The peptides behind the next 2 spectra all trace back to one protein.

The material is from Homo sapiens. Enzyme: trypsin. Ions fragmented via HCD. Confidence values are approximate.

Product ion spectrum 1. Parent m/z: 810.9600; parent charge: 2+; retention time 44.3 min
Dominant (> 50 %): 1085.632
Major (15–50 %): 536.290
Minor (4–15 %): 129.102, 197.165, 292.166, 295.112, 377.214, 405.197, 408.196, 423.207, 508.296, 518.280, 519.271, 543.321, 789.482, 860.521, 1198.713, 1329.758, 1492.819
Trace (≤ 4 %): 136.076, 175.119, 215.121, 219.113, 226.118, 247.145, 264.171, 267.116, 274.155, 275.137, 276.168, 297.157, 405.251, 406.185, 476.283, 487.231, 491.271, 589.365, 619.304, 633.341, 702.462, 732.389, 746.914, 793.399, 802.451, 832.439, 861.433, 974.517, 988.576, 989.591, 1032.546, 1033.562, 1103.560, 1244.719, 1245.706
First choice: KYMLPQASILVTTR, probability 99%
Marked peaks:
136.076 → Y immonium
175.119 → y1
226.118 → int PQ
264.171 → a2
267.116 → int YM-CO
274.155 → b2-H2O
275.137 → b2-NH3
276.168 → y2
292.166 → b2
295.112 → int YM
297.157 → int PQA
377.214 → y3
405.197 → b3-H2O
406.185 → b3-NH3
408.196 → int YML
423.207 → b3
476.283 → y4
508.296 → a4
518.280 → b4-H2O
536.290 → b4
543.321 → y10²⁺
589.365 → y5
633.341 → b5
746.914 → y13²⁺
789.482 → y7
802.451 → parent-NH3²⁺
832.439 → b7
860.521 → y8
988.576 → y9
1032.546 → b9
1085.632 → y10
1198.713 → y11
1244.719 → b11
1329.758 → y12
1492.819 → y13

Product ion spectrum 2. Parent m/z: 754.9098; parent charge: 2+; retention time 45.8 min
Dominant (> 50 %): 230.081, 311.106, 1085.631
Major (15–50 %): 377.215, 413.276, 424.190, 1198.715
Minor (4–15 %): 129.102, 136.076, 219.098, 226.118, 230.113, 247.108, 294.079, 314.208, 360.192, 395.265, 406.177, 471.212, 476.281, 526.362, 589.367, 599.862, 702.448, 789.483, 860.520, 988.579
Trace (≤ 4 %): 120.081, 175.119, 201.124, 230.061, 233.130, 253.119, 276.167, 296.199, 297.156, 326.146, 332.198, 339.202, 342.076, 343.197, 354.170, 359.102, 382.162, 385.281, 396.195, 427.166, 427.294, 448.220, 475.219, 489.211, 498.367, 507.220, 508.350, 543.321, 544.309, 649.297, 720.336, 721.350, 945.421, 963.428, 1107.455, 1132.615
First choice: YM[Oxidation]LPQASILVTTR, probability 99%
Marked peaks:
136.076 → Y immonium
175.119 → y1
201.124 → int SI
226.118 → int PQ
247.108 → b2-CH4SO
276.167 → y2
296.199 → int SIL-H2O
297.156 → int PQA
311.106 → b2
314.208 → int SIL
339.202 → int LPQ
360.192 → y3-NH3
377.215 → y3
396.195 → a3
406.177 → b3-H2O
413.276 → int SILV
424.190 → b3
427.294 → int ILVT
476.281 → y4
543.321 → y10²⁺
589.367 → y5
599.862 → y11²⁺
649.297 → b5
702.448 → y6
720.336 → b6
789.483 → y7
860.520 → y8
988.579 → y9
1085.631 → y10
1132.615 → b10
1198.715 → y11

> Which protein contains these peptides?
NLR family member X1 (NLRX1, Q86UT6).

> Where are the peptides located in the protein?
KYMLPQASILVTTR (278-291), YMLPQASILVTTR (279-291).

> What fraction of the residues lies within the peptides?
14 of the 975 residues, or 1%.